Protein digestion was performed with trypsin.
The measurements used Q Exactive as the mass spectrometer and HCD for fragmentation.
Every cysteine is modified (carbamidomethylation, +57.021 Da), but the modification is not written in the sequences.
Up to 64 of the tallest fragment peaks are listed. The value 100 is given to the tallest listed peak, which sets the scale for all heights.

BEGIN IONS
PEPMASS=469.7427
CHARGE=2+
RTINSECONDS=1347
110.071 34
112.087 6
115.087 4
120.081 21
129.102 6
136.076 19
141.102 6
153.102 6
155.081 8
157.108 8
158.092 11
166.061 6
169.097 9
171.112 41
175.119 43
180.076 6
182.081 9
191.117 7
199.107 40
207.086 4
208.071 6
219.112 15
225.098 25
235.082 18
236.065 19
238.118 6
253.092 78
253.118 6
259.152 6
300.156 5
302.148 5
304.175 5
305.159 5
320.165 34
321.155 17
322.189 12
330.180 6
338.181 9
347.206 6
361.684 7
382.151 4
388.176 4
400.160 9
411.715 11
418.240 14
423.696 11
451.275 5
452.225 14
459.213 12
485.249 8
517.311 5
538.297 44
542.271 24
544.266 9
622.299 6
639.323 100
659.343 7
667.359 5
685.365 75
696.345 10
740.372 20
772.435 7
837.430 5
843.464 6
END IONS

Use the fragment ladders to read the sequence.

The 2+ precursor ion, m/z 469.7427, has neutral mass 937.471 Da.

With water plus a proton (19.018) as the starting point, the y ladder from the C-terminus reads:
y1 175.119: +156.101 = R
y2 338.181: +163.062 = Y
y3 485.249: +147.068 = F
y4 542.271: +57.022 = G
y5 639.323: +97.052 = P
y6 740.372: +101.049 = T
y7 837.430: +97.058 = P
Mass difference, last y ion to MH+: 101.05 = T

b fragments, read from the N-terminus, starting with one proton (1.007):
b2 199.107: +198.100 = tentatively P + T, order unknown
b3 300.156: +101.049 = T

Peptide matched to the spectrum: TPTPGFYR, computed mass 937.466 Da.

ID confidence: very high
Peak identities:
y1 175.12
y2 338.18
y3 485.25
y4 542.27
y5 639.32
y5++ 320.17
y6 740.37
y7 837.43
b2 199.11
b3 300.16
y1-H2O 157.11
y1-NH3 158.09
y2-NH3 321.16
y5-NH3 622.30
y6-H2O++ 361.68
a2 171.11
PG internal 155.08
PGF internal 302.15
immonium R-NH3 112.09
immonium F 120.08
immonium Y 136.08